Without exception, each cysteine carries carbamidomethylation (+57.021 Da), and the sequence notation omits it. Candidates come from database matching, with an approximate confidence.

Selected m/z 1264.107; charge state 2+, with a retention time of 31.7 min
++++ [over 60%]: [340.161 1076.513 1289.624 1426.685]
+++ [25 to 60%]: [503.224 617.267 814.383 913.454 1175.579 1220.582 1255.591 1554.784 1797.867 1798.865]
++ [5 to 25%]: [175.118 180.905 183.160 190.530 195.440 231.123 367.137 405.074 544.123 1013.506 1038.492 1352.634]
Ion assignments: 175.118 y1; 814.383 y7; 913.454 y8; 1076.513 y9; 1175.579 y10; 1289.624 y11; 1426.685 y12; 1554.784 y13; 1797.867 y15; 340.161 b4; 503.224 b5; 617.267 b6; 1352.634 b12; 1220.582 b11-H2O; 1255.591 precursor-NH3^2; 1798.865 y15 M+1
Best candidate: (+26.02)-AGANYNINEKHNVYVNAGFYSR 90%
Modifications: an acetaldehyde adduct on the N-terminus
Bond coverage: 12 of 21
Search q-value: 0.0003
Order taken from the database: A1-N4, N8-E9, N16-S21

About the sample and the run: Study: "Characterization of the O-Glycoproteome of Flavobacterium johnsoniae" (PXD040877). Material from Flavobacterium johnsoniae UW101 was analysed. Recorded for this sample: strain: UW101; extract: SDS-PAGE gel bands, trypsin digest. Protein cleavage by trypsin. The mass spectrometer used for acquisition was Orbitrap Fusion Lumos.